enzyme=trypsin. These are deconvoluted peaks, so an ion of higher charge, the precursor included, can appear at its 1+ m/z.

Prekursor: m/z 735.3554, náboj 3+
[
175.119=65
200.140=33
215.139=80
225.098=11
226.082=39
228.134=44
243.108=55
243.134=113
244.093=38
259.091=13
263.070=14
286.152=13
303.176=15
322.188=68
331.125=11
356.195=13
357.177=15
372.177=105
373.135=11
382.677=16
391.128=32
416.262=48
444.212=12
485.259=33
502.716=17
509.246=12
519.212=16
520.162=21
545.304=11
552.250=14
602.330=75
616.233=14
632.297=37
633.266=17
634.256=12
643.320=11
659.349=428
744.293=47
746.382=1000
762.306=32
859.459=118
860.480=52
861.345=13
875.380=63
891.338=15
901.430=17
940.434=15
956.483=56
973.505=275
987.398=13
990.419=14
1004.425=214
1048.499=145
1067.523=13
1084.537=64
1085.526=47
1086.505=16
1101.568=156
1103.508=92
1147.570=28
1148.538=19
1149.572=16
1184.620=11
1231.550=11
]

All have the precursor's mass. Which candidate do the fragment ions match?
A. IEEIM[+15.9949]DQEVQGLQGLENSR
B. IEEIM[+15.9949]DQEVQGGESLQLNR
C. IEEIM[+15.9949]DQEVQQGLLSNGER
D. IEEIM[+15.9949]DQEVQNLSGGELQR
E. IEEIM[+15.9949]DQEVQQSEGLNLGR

D; IEEIM[+15.9949]DQEVQNLSGGELQR.

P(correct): 0.99
Fragment assignments: 175.119 -> y1 | 303.176 -> y2 | 416.262 -> y3 | 545.304 -> y4 | 602.330 -> y5 | 659.349 -> y6 | 746.382 -> y7 | 859.459 -> y8 | 973.505 -> y9 | 1101.568 -> y10 | 243.134 -> b2 | 372.177 -> b3 | 485.259 -> b4 | 632.297 -> b5 | 875.380 -> b7 | 1004.425 -> b8 | 1103.508 -> b9 | 1231.550 -> b10 | 286.152 -> y2-17 | 956.483 -> y9-17 | 1084.537 -> y10-17 | 987.398 -> b8-17 | 215.139 -> a2 | 200.140 -> VQ-28 internal | 228.134 -> VQ internal | 243.108 -> QN internal | 244.093 -> DQ internal | 259.091 -> EE internal | 263.070 -> M[+15.9949]D internal | 331.125 -> SGGE internal | 356.195 -> QNL internal | 357.177 -> QEV internal | 373.135 -> DQE internal | 391.128 -> M[+15.9949]DQ internal | 519.212 -> EEIM[+15.9949] internal